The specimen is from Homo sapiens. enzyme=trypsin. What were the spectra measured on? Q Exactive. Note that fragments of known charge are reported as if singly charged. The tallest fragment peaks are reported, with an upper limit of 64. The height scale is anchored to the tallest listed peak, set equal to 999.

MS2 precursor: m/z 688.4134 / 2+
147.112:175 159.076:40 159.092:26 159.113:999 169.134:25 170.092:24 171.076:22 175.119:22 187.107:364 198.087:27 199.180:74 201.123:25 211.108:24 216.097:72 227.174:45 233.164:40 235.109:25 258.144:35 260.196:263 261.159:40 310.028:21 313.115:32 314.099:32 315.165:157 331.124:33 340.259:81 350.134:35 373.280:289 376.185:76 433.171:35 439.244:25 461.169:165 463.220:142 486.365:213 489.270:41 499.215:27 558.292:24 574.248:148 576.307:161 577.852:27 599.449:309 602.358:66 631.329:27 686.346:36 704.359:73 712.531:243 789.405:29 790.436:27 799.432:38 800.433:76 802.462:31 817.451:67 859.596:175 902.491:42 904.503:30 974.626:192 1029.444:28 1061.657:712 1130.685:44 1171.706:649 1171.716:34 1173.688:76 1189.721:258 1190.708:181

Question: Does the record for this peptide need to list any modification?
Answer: No modifications to list.

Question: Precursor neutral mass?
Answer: 1374.812 Da, from (m/z − 1.00728) × 2.

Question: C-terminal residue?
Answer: Lysine, written K.

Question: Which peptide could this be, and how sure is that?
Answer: SVQSDFLLIILK
Est. probability: 99%

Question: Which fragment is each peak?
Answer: 147.112 -> y1, 159.113 -> a2, 187.107 -> b2, 198.087 -> internal QS-H2O, 199.180 -> internal LL-CO, 216.097 -> internal QS, 227.174 -> internal LL, 233.164 -> internal FL-CO, 260.196 -> y2, 261.159 -> internal FL, 313.115 -> internal QSD-H2O, 315.165 -> b3, 331.124 -> internal QSD, 340.259 -> internal LLI, 350.134 -> internal SDF, 373.280 -> y3, 376.185 -> internal DFL, 463.220 -> internal SDFL, 486.365 -> y4, 489.270 -> internal DFLL, 499.215 -> b5-H2O, 599.449 -> y5, 712.531 -> y6, 859.596 -> y7, 974.626 -> y8, 1061.657 -> y9, 1171.706 -> y10-H2O, 1189.721 -> y10